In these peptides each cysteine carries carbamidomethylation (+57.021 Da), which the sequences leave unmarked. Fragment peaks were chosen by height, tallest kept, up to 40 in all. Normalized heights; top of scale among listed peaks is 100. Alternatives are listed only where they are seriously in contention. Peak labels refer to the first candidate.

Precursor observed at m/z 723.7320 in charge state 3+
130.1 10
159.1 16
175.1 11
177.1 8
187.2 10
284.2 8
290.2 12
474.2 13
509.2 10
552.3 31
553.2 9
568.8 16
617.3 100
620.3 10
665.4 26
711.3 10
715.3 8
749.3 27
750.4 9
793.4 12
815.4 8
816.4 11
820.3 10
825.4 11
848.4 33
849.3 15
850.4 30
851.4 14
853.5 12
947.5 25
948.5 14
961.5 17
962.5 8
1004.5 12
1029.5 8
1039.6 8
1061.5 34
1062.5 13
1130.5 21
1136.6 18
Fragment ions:
175.1	y1
284.2	b3
474.2	b5-H2O or y8^2
552.3	y4
553.2	y4 13C
620.3	b6
665.4	y5
711.3	y13^2
749.3	b7
750.4	b7 13C
793.4	y6
848.4	b8
849.3	b8 13C
850.4	y7
851.4	y7 13C
947.5	y8
948.5	y8 13C
961.5	b9
962.5	b9 13C
1004.5	y9
1061.5	y10
1062.5	y10 13C
Top hit: GLIAHQEVIFGGPGQIYTLR
Confidence: secure
Alternatives: -
Mods: none
Elemental formula: C100H157N27O27
Monoisotopic mass: 2168.1742 Da
Matched intensity: 56%
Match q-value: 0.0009
Source protein: 4-hydroxy-tetrahydrodipicolinate reductase (dapB, Q10YI1)
Position in protein: 222-241
Species: Trichodesmium erythraeum
Precursor neutral mass: 2168.174 Da
Specificity: one end was not made by the enzyme

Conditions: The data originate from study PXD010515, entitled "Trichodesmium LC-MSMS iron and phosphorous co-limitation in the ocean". Sample organism: Trichodesmium erythraeum IMS101. Proteolytic enzyme: trypsin. Instrument for these spectra: Orbitrap Fusion. Fragments were measured at unit resolution, so match them within 0.5 m/z.